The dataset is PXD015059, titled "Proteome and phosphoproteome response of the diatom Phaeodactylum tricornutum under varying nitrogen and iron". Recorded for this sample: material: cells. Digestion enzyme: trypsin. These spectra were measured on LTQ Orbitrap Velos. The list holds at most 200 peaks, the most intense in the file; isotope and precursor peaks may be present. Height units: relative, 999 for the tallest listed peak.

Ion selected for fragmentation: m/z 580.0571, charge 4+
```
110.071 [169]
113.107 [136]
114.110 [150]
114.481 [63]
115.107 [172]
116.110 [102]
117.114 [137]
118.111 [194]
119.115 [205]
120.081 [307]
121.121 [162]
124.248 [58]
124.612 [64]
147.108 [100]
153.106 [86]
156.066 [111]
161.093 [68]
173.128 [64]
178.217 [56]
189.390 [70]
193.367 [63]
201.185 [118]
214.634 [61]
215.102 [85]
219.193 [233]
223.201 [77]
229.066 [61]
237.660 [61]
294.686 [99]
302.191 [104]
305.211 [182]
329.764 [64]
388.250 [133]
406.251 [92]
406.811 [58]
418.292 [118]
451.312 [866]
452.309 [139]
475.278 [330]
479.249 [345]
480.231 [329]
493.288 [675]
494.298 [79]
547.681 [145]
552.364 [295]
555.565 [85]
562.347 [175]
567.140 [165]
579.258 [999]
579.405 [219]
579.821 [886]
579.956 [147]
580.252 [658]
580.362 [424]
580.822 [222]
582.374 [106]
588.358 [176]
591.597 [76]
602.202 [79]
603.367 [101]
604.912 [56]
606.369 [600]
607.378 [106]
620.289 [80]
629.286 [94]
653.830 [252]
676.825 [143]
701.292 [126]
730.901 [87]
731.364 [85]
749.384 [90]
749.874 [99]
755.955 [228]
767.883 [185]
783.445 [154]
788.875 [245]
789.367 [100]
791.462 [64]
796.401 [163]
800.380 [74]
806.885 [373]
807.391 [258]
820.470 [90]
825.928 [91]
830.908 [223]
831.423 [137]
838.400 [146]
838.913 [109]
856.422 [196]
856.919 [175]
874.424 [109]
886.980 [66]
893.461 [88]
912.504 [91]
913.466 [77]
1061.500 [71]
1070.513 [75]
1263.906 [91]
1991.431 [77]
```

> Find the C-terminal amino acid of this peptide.
Lysine, symbol K.

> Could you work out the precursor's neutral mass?
The calculation (m/z − 1.00728) × 4 returns 2316.199 Da.

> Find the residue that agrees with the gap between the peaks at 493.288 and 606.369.
Peak-to-peak difference 113.081; matches leucine or isoleucine (L/I), residue mass 113.084.

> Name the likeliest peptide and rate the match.
[iTRAQ8plex]-TSIVDFSDHVEGSSTK[iTRAQ8plex]
Reliability: 99%
Other possibilities: none

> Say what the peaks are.
ion	m/z
y1	451.312
y2	552.364
y5	783.445
y6	912.504
y11^2	749.384
y12^2	806.885
y13^2	856.422
b1	406.251
b2	493.288
b3	606.369
b5	820.470
b9^2	653.830
b11^2	767.883
b12^2	796.401
b2-H2O	475.278
b3-H2O	588.358
b13-H2O^2	830.908
b14-H2O^2	874.424
int(VD)	215.102
imm(H)	110.071
tag ion	305.211
tag reporter	113.107
tag reporter	114.110
tag reporter	115.107
tag reporter	116.110
tag reporter	117.114
tag reporter	118.111
tag reporter	119.115
tag reporter	121.121
b3 M+1	607.378
y12^2 M+1	807.391
y13^2 M+1	856.919

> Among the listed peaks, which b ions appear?
b1, b2, b3, b5, b9, b11 and b12.

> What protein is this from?
Uncharacterized protein (PTTT1_LOCUS53804, A0A8J9U042), residues 61 to 76.